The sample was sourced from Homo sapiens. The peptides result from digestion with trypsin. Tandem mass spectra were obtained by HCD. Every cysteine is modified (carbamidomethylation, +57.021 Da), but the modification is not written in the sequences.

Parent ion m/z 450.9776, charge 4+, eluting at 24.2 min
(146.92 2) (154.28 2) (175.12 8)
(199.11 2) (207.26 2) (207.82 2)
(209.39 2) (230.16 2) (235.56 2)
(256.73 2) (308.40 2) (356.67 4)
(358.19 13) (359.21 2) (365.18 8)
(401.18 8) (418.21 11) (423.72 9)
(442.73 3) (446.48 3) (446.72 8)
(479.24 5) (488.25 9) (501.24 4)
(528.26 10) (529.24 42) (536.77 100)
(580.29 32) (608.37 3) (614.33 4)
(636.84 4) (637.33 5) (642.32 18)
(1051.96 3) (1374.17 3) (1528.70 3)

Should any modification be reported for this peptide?
No.

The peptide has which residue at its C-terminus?
Arginine (R)

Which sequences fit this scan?
RDEQLSPEEEEKRR, 99%

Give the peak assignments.
ion	m/z
y1	175.12
y3++	230.16
y5++	359.21
y6++	423.72
y7++	488.25
y8++	536.77
y8+++	358.19
y9++	580.29
y10++	636.84
b3	401.18
b4	529.24
b5	642.32
b6++	365.18
y7-H2O++	479.24
y8-NH3++	528.26
b6-NH3++	356.67
a4	501.24
a5	614.33
precursor-H2O++++	446.48
precursor-NH3++++	446.72
y10++ isotope	637.33